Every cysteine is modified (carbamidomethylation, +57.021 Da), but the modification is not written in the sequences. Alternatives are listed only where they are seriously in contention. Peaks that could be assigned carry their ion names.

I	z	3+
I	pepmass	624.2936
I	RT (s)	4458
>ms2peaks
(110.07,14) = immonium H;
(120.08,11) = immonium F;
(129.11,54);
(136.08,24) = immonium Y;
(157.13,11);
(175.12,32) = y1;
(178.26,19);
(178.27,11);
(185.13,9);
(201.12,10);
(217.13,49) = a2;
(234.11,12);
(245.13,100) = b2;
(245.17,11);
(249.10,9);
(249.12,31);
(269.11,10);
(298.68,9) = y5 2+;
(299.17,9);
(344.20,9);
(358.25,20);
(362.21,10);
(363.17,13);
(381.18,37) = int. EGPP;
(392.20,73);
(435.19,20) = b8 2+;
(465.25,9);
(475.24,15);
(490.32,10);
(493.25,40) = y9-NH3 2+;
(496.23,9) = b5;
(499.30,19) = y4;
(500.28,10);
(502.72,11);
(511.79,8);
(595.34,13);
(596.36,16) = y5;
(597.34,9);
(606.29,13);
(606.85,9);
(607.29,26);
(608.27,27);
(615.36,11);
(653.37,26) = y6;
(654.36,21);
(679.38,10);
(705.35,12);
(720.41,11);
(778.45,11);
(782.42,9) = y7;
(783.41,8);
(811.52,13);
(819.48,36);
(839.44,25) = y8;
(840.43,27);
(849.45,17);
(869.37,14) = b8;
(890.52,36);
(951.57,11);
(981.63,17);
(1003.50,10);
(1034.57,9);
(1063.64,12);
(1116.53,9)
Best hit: PFGGHMQNYGEGPPVQR - 0.99
PTMs: none
Formula: C82H119N25O24S
Calculated monoisotopic mass: 1869.8581 Da
Error: +0.5 ppm
Intensity explained: 37%
Bond coverage: 9 of 16
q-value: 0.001
Protein: Succinate dehydrogenase flavoprotein subunit (sdhA, Q2K3E5)
Residues: 130-146
Protein's organism: Rhizobium etli
Measured neutral mass: 1869.859 Da

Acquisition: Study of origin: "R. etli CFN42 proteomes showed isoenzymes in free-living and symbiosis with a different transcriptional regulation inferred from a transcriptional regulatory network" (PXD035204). The analysed material came from Rhizobium etli CFN 42. Sample conditions: strain: CFN42; material: free-living cells; setting: free-living culture; time: 6 h growth; medium: minimal medium with ammonium chloride and succinate. The peptides result from digestion with trypsin. Instrument = LTQ; fragmentation = HCD.